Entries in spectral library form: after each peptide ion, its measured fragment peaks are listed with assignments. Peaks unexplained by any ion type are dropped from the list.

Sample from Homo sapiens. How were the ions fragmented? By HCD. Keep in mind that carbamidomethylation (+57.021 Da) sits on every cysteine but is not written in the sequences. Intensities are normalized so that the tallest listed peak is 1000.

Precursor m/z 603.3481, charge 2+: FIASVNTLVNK
{120.081, 854} [imm F] {129.102, 181} [y1-H2O] {130.086, 66} [y1-NH3] {147.112, 111} [y1]
{157.134, 28} [internal IA-CO] {159.076, 28} [internal AS] {185.128, 32} [internal IA] {197.129, 17} [internal TL-H2O]
{214.118, 28} [internal VN] {215.139, 37} [internal TL] {216.097, 37} [internal NT] {233.164, 1000} [a2]
{244.129, 26} [y2-NH3] {261.158, 423} [b2] {301.149, 12} [internal SVN] {315.167, 13} [internal VNT]
{329.181, 35} [internal NTL] {332.196, 36} [b3] {360.225, 109} [y3] {401.219, 14} [b4-H2O]
{402.198, 12} [internal SVNT] {473.306, 44} [y4] {574.354, 39} [y5] {688.399, 102} [y6]
{787.466, 48} [y7] {874.495, 113} [y8] {927.516, 27} [b9-H2O] {928.501, 27} [b9-NH3]
{945.534, 365} [b9]
Confidence: 99%

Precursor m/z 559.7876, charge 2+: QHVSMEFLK
{110.072, 232} [imm H] {120.081, 275} [imm F] {129.103, 515} [y1-H2O] {130.087, 374} [y1-NH3]
{147.113, 445} [y1] {237.135, 35} [internal HV] {248.114, 323} [b2-H2O] {249.099, 1000} [b2-NH3]
{260.197, 185} [y2] {266.125, 111} [b2] {277.119, 36} [internal EF] {347.184, 83} [b3-H2O]
{348.123, 117} [internal SME] {348.167, 156} [b3-NH3] {365.195, 41} [b3] {407.267, 180} [y3]
{434.216, 34} [b4-H2O] {435.200, 129} [b4-NH3] {495.192, 105} [internal SMEF] {495.758, 76} [y8²⁺]
{551.280, 229} [parent-NH3²⁺] {667.356, 123} [y5] {694.297, 248} [b6-H2O] {695.288, 270} [b6-NH3]
{754.380, 484} [y6] {841.367, 224} [b7-H2O] {853.447, 478} [y7] {954.459, 90} [b8-H2O]
Confidence: 99%

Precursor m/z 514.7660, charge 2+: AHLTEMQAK
{110.072, 528} [imm H] {129.103, 345} [y1-H2O] {130.087, 95} [y1-NH3] {147.113, 133} [y1]
{181.109, 201} [a2] {209.104, 1000} [b2] {218.151, 97} [y2] {223.156, 54} [internal HL-CO]
{251.152, 84} [internal HL] {322.189, 214} [b3] {329.184, 62} [y3-NH3] {346.212, 61} [y3]
{406.191, 120} [b7²⁺] {470.239, 66} [y8-H2O²⁺] {477.252, 133} [y4] {479.247, 305} [y8²⁺]
{505.755, 78} [parent-H2O²⁺] {552.282, 62} [b5] {606.293, 84} [y5] {683.323, 58} [b6]
{707.342, 465} [y6] {811.379, 65} [b7] {820.427, 745} [y7]
Confidence: 99%

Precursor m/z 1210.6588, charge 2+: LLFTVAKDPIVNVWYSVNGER
{120.082, 118} [imm F] {136.077, 66} [imm Y] {159.093, 79} [imm W] {175.121, 87} [y1]
{199.183, 89} [a2] {200.141, 90} [internal AK] {201.125, 42} [internal TV] {227.177, 187} [b2]
{231.114, 44} [internal FT-H2O] {249.126, 88} [internal FT] {330.185, 80} [internal FTV-H2O] {348.195, 45} [internal FTV]
{374.248, 81} [b3] {419.233, 56} [internal FTVA] {457.285, 227} [b4-H2O] {461.282, 57} [internal LFTV]
{475.230, 82} [y4] {475.296, 146} [b4] {556.355, 225} [b5-H2O] {574.371, 87} [b5]
{627.395, 106} [b6-H2O] {645.406, 87} [b6] {661.333, 137} [y6] {824.396, 144} [y7]
{870.518, 88} [b8-H2O] {888.529, 544} [b8] {923.987, 77} [y16²⁺] {1010.479, 244} [y8]
{1097.577, 73} [y19²⁺] {1109.553, 67} [y9] {1201.668, 59} [parent-H2O²⁺] {1202.155, 121} [parent-NH3²⁺]
{1223.593, 207} [y10] {1322.654, 118} [y11] {1515.789, 47} [y13-NH3] {1532.801, 1000} [y13]
{1647.830, 468} [y14] {1775.929, 164} [y15] {1846.965, 201} [y16]
Confidence: 99%